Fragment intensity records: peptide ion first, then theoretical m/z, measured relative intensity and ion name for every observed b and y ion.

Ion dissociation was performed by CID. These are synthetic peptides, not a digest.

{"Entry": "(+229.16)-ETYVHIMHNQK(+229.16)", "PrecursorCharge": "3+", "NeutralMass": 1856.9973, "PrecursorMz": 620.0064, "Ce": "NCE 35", "ions": [[359.213, 48, "b1"], [376.276, 428, "y1"], [378.222, 476, "y4 2+"], [430.229, 999, "b5 2+"], [443.742, 285, "y5 2+"], [460.260, 48, "b2"], [486.771, 951, "b6 2+"], [500.284, 333, "y6 2+"], [504.334, 428, "y2"], [552.292, 333, "b7 2+"], [568.813, 143, "y7 2+"], [677.842, 285, "b9 2+"], [699.879, 48, "y9 2+"], [722.392, 666, "b4"], [741.872, 190, "b10 2+"], [750.403, 95, "y10 2+"], [755.436, 523, "y4"], [859.451, 476, "b5"], [886.477, 523, "y5"], [972.535, 285, "b6"], [1103.576, 238, "b7"]]}

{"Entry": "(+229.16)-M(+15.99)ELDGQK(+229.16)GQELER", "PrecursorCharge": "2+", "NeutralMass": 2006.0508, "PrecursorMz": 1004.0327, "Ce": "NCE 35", "ions": [[637.357, 357, "y9 2+"], [734.359, 571, "b4"], [1273.706, 999, "y9"], [1832.946, 71, "b12"]]}

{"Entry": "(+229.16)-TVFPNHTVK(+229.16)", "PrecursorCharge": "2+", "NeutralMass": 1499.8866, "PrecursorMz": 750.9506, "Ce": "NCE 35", "ions": [[331.218, 210, "b1"], [357.229, 10, "y4 2+"], [376.276, 360, "y1"], [430.286, 450, "b2"], [463.258, 60, "b6 2+"], [475.344, 200, "y2"], [513.782, 20, "b7 2+"], [536.311, 90, "y7 2+"], [576.392, 250, "y3"], [577.355, 819, "b3"], [585.845, 60, "y8 2+"], [674.407, 70, "b4"], [713.451, 160, "y4"], [788.450, 90, "b5"], [827.494, 60, "y5"], [924.546, 999, "y6"], [925.509, 639, "b6"], [1026.557, 100, "b7"], [1071.615, 380, "y7"], [1125.625, 170, "b8"], [1170.683, 130, "y8"]]}

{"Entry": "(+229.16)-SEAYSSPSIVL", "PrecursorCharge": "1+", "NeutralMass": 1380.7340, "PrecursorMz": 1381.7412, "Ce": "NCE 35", "ions": [[446.245, 100, "b2"], [517.282, 140, "b3"], [528.339, 10, "y5"], [680.345, 280, "b4"], [767.377, 280, "b5"], [854.409, 599, "b6"], [951.462, 20, "b7"], [1038.494, 260, "b8"], [1151.578, 629, "b9"], [1250.647, 999, "b10"]]}

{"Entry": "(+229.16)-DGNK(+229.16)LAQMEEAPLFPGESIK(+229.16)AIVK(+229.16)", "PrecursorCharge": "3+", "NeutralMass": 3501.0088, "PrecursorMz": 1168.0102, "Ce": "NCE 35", "ions": [[345.197, 30, "b1"], [376.276, 90, "y1"], [475.344, 50, "y2"], [493.805, 30, "b5 2+"], [508.865, 30, "y5 2+"], [529.324, 40, "b6 2+"], [565.407, 20, "y6 2+"], [588.428, 50, "y3"], [593.353, 130, "b7 2+"], [608.923, 110, "y7 2+"], [658.873, 70, "b8 2+"], [659.465, 120, "y4"], [673.445, 30, "y8 2+"], [701.955, 30, "y9 2+"], [723.395, 230, "b9 2+"], [750.482, 360, "y10 2+"], [787.916, 579, "b10 2+"], [824.016, 999, "y11 2+"], [871.961, 230, "b12 2+"], [873.519, 90, "b4"], [880.558, 10, "y12 2+"], [929.084, 729, "y13 2+"], [964.603, 200, "y14 2+"], [986.604, 90, "b5"], [1002.037, 170, "b14 2+"], [1016.723, 120, "y5"], [1029.124, 50, "y15 2+"], [1050.564, 20, "b15 2+"], [1057.641, 90, "b6"], [1093.646, 60, "y16 2+"], [1129.807, 60, "y6"], [1143.596, 30, "b17 2+"], [1185.699, 80, "b7"], [1187.112, 40, "b18 2+"], [1216.839, 110, "y7"], [1223.195, 20, "y18 2+"], [1243.654, 20, "b19 2+"], [1258.714, 50, "y19 2+"], [1315.256, 30, "y20 2+"], [1316.740, 70, "b8"], [1345.882, 70, "y8"], [1402.903, 70, "y9"], [1422.283, 50, "b20 2+"], [1445.782, 60, "b9"], [1457.801, 90, "b21 2+"], [1493.885, 10, "y21 2+"], [1499.956, 779, "y10"], [1514.343, 120, "b22 2+"], [1550.906, 20, "y22 2+"], [1563.877, 160, "b23 2+"], [1574.825, 150, "b10"], [1579.417, 50, "y23 2+"], [1645.862, 280, "b11"], [1647.025, 230, "y11"], [1760.109, 20, "y12"], [1855.999, 60, "b13"], [1857.161, 160, "y13"], [1928.198, 20, "y14"]]}

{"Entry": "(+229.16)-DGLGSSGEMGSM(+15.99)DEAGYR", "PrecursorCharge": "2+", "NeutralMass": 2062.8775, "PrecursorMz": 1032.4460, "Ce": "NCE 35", "ions": [[345.197, 400, "b1"], [466.241, 200, "y4"], [515.303, 200, "b3"], [595.283, 999, "y5"], [932.452, 599, "b8"], [1063.493, 200, "b9"], [1132.440, 200, "y10"], [1405.536, 599, "y13"], [1469.609, 400, "b13"], [1719.695, 200, "y17"]]}

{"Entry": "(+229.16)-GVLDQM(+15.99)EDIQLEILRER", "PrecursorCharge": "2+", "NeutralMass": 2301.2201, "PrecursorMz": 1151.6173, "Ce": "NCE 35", "ions": [[585.354, 48, "y9 2+"], [614.371, 904, "b4"], [686.431, 95, "y5"], [742.430, 48, "b5"], [844.935, 95, "y13 2+"], [902.449, 48, "y14 2+"], [928.557, 48, "y7"], [1018.508, 143, "b7"], [1056.616, 95, "y8"], [1064.562, 190, "b16 2+"], [1133.535, 999, "b8"], [1169.700, 856, "y9"], [1284.727, 143, "y10"], [1616.804, 95, "b12"], [1688.864, 238, "y13"]]}

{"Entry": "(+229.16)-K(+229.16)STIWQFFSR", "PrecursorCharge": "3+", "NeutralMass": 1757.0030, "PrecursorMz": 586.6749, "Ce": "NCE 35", "ions": [[175.119, 50, "y1"], [262.151, 50, "y2"], [294.218, 130, "b1 2+"], [337.734, 170, "b2 2+"], [388.258, 679, "b3 2+"], [409.219, 140, "y3"], [435.716, 100, "y6 2+"], [444.800, 569, "b4 2+"], [492.259, 120, "y7 2+"], [537.839, 330, "b5 2+"], [542.782, 60, "y8 2+"], [556.288, 260, "y4"], [601.869, 839, "b6 2+"], [674.460, 40, "b2"], [675.403, 999, "b7 2+"], [684.346, 220, "y5"], [748.937, 440, "b8 2+"], [775.508, 50, "b3"], [792.453, 440, "b9 2+"], [870.426, 450, "y6"], [888.592, 60, "b4"], [983.510, 110, "y7"], [1074.671, 40, "b5"], [1084.557, 50, "y8"], [1171.589, 120, "y9"], [1349.798, 10, "b7"]]}

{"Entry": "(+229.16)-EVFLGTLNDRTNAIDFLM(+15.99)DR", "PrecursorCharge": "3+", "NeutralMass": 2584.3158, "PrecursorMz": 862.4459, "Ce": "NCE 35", "ions": [[359.213, 40, "b1"], [458.281, 40, "b2"], [605.350, 80, "b3"], [684.340, 160, "y11 2+"], [687.883, 40, "b10 2+"], [697.334, 240, "y5"], [718.434, 80, "b4"], [830.946, 40, "b13 2+"], [876.503, 40, "b6"], [887.488, 80, "b14 2+"], [945.002, 999, "b15 2+"], [1018.536, 80, "b16 2+"], [1064.528, 40, "y18 2+"], [1075.078, 80, "b17 2+"], [1114.062, 40, "y19 2+"], [1206.109, 80, "b19 2+"], [1218.657, 160, "b9"]]}

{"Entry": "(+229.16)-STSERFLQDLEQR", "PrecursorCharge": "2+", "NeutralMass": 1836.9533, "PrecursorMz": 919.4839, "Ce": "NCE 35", "ions": [[303.178, 190, "y2"], [545.304, 789, "y4"], [589.822, 10, "b8 2+"], [602.825, 30, "y9 2+"], [634.325, 100, "b4"], [647.335, 60, "b9 2+"], [660.331, 70, "y5"], [667.347, 10, "y10 2+"], [710.863, 10, "y11 2+"], [761.386, 30, "y12 2+"], [768.399, 80, "b11 2+"], [788.390, 30, "y6"], [790.426, 60, "b5"], [832.428, 80, "b12 2+"], [901.474, 220, "y7"], [937.494, 10, "b6"], [1048.542, 100, "y8"], [1050.578, 30, "b7"], [1178.637, 70, "b8"], [1204.643, 50, "y9"], [1293.664, 999, "b9"], [1406.748, 30, "b10"], [1535.790, 360, "b11"], [1663.849, 100, "b12"]]}

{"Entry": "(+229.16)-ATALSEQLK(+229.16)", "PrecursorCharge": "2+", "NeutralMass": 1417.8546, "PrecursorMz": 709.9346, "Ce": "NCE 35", "ions": [[301.207, 380, "b1"], [373.734, 90, "y4 2+"], [376.276, 649, "y1"], [402.255, 390, "b2"], [417.250, 20, "y5 2+"], [473.292, 659, "b3"], [473.792, 290, "y6 2+"], [489.360, 380, "y2"], [559.835, 100, "y8 2+"], [586.376, 809, "b4"], [617.418, 769, "y3"], [673.408, 300, "b5"], [746.461, 360, "y4"], [802.451, 490, "b6"], [833.493, 999, "y5"], [930.509, 440, "b7"], [946.577, 490, "y6"], [1017.614, 400, "y7"], [1043.593, 360, "b8"], [1118.662, 649, "y8"]]}

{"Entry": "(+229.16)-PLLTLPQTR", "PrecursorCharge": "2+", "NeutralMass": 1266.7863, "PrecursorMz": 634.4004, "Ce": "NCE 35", "ions": [[276.167, 60, "y2"], [327.223, 60, "b1"], [358.208, 10, "y6 2+"], [404.225, 10, "y3"], [440.307, 370, "b2"], [501.278, 300, "y4"], [553.391, 390, "b3"], [614.362, 240, "y5"], [654.439, 320, "b4"], [715.410, 500, "y6"], [767.523, 999, "b5"], [828.494, 400, "y7"], [864.576, 30, "b6"], [941.578, 130, "y8"], [992.634, 110, "b7"], [1093.682, 180, "b8"]]}

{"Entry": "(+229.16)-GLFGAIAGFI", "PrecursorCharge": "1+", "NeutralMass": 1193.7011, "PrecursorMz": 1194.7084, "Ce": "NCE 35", "ions": [[400.276, 30, "b2"], [547.344, 70, "b3"], [591.350, 10, "y6"], [604.366, 110, "b4"], [675.403, 280, "b5"], [788.487, 310, "b6"], [795.440, 10, "y8"], [859.524, 320, "b7"], [908.524, 10, "y9"], [916.545, 370, "b8"], [1063.614, 999, "b9"]]}